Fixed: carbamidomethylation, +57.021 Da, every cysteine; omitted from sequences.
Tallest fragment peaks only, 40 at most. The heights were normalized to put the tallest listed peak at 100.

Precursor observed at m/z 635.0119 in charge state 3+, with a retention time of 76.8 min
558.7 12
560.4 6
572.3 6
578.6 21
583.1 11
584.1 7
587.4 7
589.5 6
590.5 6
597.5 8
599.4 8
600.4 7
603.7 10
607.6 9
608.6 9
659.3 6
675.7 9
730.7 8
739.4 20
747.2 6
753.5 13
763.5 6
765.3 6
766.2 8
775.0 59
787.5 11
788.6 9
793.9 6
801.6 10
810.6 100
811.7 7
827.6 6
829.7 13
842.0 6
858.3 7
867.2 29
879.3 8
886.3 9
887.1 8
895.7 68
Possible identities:
1. IGIAAQALGLGEGAVNEAVK + a sodium ion in place of a proton (+21.982 Da) (site open) [90%]
Peak labels:
558.7 12 b12^2
560.4 6 y5
572.3 6 none
578.6 21 none
583.1 11 none
584.1 7 none
587.4 7 none
589.5 6 none
590.5 6 none
597.5 8 none
599.4 8 none
600.4 7 none
603.7 10 none
607.6 9 none
608.6 9 none
659.3 6 y6
675.7 9 y14^2
730.7 8 none
739.4 20 y15^2
747.2 6 none
753.5 13 none
763.5 6 none
765.3 6 none
766.2 8 none
775.0 59 y16^2
787.5 11 y8
788.6 9 none
793.9 6 none
801.6 10 none
810.6 100 y17^2
811.7 7 none
827.6 6 none
829.7 13 b18^2
842.0 6 none
858.3 7 none
867.2 29 y18^2
879.3 8 none
886.3 9 none
887.1 8 none
895.7 68 y19^2

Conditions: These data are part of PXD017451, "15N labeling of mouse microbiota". Proteolysis: trypsin. The peptide ions were fragmented by CID; the mass spectrometer was LTQ Orbitrap Elite. The fragment scans are low resolution (about ±0.5 m/z).